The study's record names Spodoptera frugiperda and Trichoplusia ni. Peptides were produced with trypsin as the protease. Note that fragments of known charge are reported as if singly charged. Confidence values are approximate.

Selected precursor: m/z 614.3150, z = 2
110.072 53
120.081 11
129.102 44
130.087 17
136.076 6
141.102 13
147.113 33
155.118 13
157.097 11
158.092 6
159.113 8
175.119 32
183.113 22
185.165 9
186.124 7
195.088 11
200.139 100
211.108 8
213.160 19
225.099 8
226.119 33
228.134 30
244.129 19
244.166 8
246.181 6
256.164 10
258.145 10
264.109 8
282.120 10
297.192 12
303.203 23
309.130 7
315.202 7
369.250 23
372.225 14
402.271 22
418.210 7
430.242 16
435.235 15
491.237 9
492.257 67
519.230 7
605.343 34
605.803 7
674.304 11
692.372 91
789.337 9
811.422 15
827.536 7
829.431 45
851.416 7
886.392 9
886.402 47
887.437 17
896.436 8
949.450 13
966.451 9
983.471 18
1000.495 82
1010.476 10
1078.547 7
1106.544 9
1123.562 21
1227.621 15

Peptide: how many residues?
Number of residues: 11.

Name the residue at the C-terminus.
R (arginine).

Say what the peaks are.
- 175.119: y1 +R
- 435.235: y3 +PY
- 492.257: y4 +G
- 605.343: y5 +I
- 692.372: y6 +S
- 829.431: y7 +H
- 1000.495: y9 +NG
- 228.134: b2 +NL
- 158.092: y1-NH3
- 418.210: y3-NH3
- 811.422: y7-H2O
- 983.471: y9-NH3
- 211.108: b2-NH3
- 519.230: b5-NH3
- 200.139: a2
- 605.803: parent-NH3(2+)
- 1227.621: parent
- 195.088: internal-GH
- 225.099: internal-HS
- 258.145: internal-SIG
- 264.109: internal-GHS-H2O
- 282.120: internal-GHS
- 309.130: internal-NGH
- 110.072: immonium H
- 136.076: immonium Y

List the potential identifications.
  NLNGHSIGPYR (prob. 99%)

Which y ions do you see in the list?
y1, y3, y4, y5, y6, y7 and y9.

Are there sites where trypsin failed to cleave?
No missed cleavages.

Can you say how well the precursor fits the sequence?
Computed m/z 614.3151, giving -0.1 ppm error.